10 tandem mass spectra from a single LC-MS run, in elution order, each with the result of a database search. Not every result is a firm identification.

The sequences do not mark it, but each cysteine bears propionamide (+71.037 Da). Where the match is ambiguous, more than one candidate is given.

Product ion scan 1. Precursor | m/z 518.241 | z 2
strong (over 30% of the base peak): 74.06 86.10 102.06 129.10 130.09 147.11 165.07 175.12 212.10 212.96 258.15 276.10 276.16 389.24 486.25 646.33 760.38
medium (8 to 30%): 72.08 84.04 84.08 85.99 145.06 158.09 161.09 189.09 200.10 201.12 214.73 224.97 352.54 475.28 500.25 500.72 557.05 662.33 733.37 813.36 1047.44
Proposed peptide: M(ox)QNEQLEK - 99%
Backbone bonds with an ion: 5 of 7
Order not shown by the fragments: M1-Q2, E4-Q5
What each peak is:
147.11 y1
276.16 y2
389.24 y3
646.33 y5
760.38 y6
276.10 b2
129.10 y1-H2O
130.09 y1-NH3
258.15 y2-H2O
212.10 b2-CH4SO
84.04 imm. E-H2O
84.08 imm. K-NH3
86.10 imm. L/I
102.06 imm. E

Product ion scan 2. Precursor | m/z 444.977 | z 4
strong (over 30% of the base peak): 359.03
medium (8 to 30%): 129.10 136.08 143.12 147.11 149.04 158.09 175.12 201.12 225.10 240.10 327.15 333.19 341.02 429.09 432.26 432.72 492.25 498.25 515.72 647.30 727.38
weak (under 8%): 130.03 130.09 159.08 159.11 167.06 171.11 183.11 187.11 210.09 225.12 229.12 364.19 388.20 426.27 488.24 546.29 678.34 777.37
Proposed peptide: NAVHTYVQHGSHLSAR - 90%
Backbone bonds with an ion: 7 of 15
Order not shown by the fragments: N1-V3, T5-Y6, V7-Q8, G10-L13, S14-A15
What each peak is:
175.12 y1
333.19 y3
727.38 y7
364.19 y7^2
432.72 y8^2
546.29 y10^2
678.34 y12^2
498.25 y13^3
488.24 y9-NH3^2
158.09 a2
492.25 internal TYVQ
136.08 imm. Y

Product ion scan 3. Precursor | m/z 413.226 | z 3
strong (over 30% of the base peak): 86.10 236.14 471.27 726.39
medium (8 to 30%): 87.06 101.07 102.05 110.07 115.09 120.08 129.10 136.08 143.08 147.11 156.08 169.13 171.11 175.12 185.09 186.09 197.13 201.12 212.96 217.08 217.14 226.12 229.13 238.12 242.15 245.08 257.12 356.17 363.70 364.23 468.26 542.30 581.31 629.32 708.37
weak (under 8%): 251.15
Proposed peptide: AALGAGAPSAPQAR - 90%
Backbone bonds with an ion: 5 of 13
Order not shown by the fragments: L3-A7, P8-S9, P11-A13
What each peak is:
175.12 y1
471.27 y4
236.14 y4^2
542.30 y5
726.39 y7
363.70 y7^2
143.08 b2
229.13 y2-NH3
708.37 y7-H2O
115.09 a2
171.11 internal LG
185.09 internal PS
186.09 internal GAG
226.12 internal PQ
242.15 internal ALG
257.12 internal GAGA
86.10 imm. L/I
101.07 imm. Q

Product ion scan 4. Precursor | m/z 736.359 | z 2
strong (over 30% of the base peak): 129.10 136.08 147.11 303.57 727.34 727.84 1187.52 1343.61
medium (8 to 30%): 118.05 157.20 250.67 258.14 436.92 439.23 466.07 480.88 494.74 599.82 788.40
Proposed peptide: KGVCESISGTYEK - 90%
Backbone bonds with an ion: 4 of 12
Order not shown by the fragments: G2-V3, C4-I7, S8-E12
What each peak is:
147.11 y1
1187.52 y10
1343.61 y12
788.40 b7
129.10 y1-H2O
258.14 y2-H2O
727.84 precursor-NH3^2
136.08 imm. Y

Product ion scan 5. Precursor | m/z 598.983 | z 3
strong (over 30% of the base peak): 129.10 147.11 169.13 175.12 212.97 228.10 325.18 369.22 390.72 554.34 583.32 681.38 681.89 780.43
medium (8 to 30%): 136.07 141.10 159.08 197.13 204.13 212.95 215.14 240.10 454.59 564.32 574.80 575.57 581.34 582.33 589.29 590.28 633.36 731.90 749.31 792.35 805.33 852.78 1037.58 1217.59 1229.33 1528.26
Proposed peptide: GSTSTPVQGSIPEGKPPR - 90%
Backbone bonds with an ion: 8 of 17
Order not shown by the fragments: G1-S4, P6-V7, G9-I11, P12-E13, G14-K15
What each peak is:
175.12 y1
369.22 y3
554.34 y5
780.43 y7
390.72 y7^2
1037.58 y10
583.32 y11^2
681.38 y13^2
731.90 y14^2
574.80 y11-NH3^2
228.10 b3-H2O
325.18 internal PVQ

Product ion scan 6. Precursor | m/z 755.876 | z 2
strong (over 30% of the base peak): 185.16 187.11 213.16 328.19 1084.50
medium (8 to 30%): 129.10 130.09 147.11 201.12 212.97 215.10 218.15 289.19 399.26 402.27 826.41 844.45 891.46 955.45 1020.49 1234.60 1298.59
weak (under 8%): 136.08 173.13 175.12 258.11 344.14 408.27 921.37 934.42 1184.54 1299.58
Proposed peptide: LVDVEEM(ox)NYLAAK - 99%
Backbone bonds with an ion: 9 of 12
Order not shown by the fragments: L1-V2, M7-Y9
What each peak is:
147.11 y1
218.15 y2
289.19 y3
402.27 y4
826.41 y7
955.45 y8
1084.50 y9
1298.59 y11
213.16 b2
328.19 b3
129.10 y1-H2O
130.09 y1-NH3
201.12 y2-NH3
891.46 y8-CH4SO
1020.49 y9-CH4SO
1234.60 y11-CH4SO
185.16 a2
187.11 internal VD-CO
215.10 internal VD
344.14 internal DVE
136.08 imm. Y

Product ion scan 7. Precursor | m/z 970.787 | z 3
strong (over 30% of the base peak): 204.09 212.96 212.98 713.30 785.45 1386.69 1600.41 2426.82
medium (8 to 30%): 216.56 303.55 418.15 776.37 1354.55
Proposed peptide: DM(ox)PHPLAGSSSEEAVGGDSTPSPDLLTAR - 60%
What each peak is:
785.45 y7
1386.69 y14
1354.55 b13
713.30 b14^2

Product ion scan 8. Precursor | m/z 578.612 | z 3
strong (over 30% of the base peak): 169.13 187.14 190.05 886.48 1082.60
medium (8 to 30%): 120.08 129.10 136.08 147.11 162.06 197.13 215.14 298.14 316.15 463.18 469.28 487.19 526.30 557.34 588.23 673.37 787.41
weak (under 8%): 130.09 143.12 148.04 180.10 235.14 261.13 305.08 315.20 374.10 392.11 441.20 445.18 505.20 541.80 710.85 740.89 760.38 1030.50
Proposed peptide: (ac)-M(ox)DSLM(ox)PVVNFGPGPAK - 99%
Backbone bonds with an ion: 12 of 15
Order not shown by the fragments: P6-V7, P12-G13, P14-A15
What each peak is:
147.11 y1
315.20 y3
469.28 y5
235.14 y5^2
526.30 y6
673.37 y7
787.41 y8
886.48 y9
1082.60 y11
541.80 y11^2
190.05 b1
305.08 b2
392.11 b3
505.20 b4
129.10 y1-H2O
130.09 y1-NH3
374.10 b3-H2O
441.20 b4-CH4SO
487.19 b4-H2O
588.23 b5-CH4SO
162.06 a1
169.13 internal PV-CO
197.13 internal PV
261.13 internal LM(ox)
298.14 internal DSL-H2O
316.15 internal DSL
463.18 internal DSLM(ox)
120.08 imm. F

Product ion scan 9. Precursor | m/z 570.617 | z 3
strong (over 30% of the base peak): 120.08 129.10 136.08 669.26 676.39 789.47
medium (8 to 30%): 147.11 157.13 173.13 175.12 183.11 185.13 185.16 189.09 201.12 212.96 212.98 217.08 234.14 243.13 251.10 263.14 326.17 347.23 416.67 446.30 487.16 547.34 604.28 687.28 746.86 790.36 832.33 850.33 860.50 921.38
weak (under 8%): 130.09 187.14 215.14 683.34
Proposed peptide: HSM(ox)DLSYALETVLSK - 99%
Backbone bonds with an ion: 10 of 14
Order not shown by the fragments: H1-D4, L5-S6
What each peak is:
147.11 y1
234.14 y2
347.23 y3
446.30 y4
547.34 y5
676.39 y6
789.47 y7
860.50 y8
487.16 b4
687.28 b6
850.33 b7
921.38 b8
129.10 y1-H2O
130.09 y1-NH3
215.14 y4-NH3^2
669.26 b6-H2O
832.33 b7-H2O
416.67 b7-H2O^2
157.13 internal AL-CO
173.13 internal LS-CO
183.11 internal LS-H2O
185.13 internal AL
201.12 internal LS
243.13 internal LE
251.10 internal SY
136.08 imm. Y

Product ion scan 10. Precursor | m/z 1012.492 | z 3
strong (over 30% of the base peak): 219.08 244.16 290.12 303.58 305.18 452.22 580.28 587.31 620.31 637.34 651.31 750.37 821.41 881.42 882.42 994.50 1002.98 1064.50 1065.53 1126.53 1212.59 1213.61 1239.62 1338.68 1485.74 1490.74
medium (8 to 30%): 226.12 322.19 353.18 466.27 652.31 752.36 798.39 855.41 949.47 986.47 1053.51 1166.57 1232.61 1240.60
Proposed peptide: VSMELGGHAPFIVFDSANVDQAVAGAM(ox)ASK - 90%
Backbone bonds with an ion: 13 of 29
Order not shown by the fragments: V1-A9, P10-F11, D15-V19, G25-A26, A28-K30
What each peak is:
305.18 y3
452.22 y4
580.28 y6
651.31 y7
750.37 y8
821.41 y9
949.47 y10
1064.50 y11
882.42 b9
1126.53 b11
1239.62 b12
620.31 b12^2
1338.68 b13
1485.74 b14
986.47 b19^2
1213.61 y13-CH4SO
219.08 internal SM
290.12 internal AM(ox)A

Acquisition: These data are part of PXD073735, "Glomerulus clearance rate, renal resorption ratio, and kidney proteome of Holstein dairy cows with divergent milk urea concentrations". The sample analysed here came from Bos taurus. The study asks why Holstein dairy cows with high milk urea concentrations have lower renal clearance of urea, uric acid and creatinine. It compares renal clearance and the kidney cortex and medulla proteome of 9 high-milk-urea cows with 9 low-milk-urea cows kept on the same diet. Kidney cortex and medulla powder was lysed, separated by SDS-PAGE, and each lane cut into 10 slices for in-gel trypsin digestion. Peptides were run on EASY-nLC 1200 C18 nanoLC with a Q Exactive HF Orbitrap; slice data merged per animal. Sample details: strain: German Holstein; material: kidney cortex and medulla; medium: total mixed ration, 15% crude protein. Proteins were subjected to digestion with trypsin. Instrument of acquisition: Q Exactive HF.